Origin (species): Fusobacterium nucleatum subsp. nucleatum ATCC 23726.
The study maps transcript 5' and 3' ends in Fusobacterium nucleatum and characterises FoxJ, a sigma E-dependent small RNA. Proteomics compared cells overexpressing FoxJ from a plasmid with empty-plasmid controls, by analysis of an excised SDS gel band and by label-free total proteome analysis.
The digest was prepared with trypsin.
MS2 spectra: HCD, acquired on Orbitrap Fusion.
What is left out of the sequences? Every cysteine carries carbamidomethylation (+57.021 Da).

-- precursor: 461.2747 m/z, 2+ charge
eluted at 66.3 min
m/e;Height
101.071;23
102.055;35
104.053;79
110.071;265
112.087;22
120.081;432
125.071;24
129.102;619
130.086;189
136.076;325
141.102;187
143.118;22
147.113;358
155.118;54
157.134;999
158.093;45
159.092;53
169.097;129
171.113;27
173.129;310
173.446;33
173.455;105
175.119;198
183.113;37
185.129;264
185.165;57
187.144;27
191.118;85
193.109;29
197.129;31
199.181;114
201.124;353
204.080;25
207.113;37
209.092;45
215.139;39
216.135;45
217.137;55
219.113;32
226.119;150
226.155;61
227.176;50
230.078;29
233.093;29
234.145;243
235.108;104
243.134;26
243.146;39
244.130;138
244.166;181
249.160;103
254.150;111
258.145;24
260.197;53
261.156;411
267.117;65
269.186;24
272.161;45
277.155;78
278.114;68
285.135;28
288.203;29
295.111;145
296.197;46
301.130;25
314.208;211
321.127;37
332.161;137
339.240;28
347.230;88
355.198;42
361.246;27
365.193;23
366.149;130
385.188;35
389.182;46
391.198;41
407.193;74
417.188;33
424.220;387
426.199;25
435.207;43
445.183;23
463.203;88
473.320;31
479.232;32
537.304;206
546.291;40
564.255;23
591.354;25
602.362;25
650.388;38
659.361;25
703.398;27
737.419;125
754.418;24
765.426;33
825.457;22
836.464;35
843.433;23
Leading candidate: ALSIIYNK (probable); alternatively ALSLIYNK (outside chance)
I/L variants: identical fragment masses.
PTMs: none | Formula: C43H72N10O12 | Error: +1.9 ppm | Explained intensity: 46% | Bond coverage: 6 of 7 | Neutral mass: 920.535 Da | Order not fixed by the main ion series: A1-L2
Peak labels for the first candidate: 129.102 y1-H2O, 130.086 y1-NH3, 136.076 imm Y, 147.113 y1, 157.134 a2, 185.129 b2, 243.146 y2-H2O, 244.130 y2-NH3, 244.166 a3, 254.150 b3-H2O, 261.156 y2, 272.161 b3, 296.197 internal LSI-H2O, 314.208 internal LSI, 391.198 internal IYN, 407.193 y3-NH3, 424.220 y3, 537.304 y4, 650.388 y5, 737.419 y6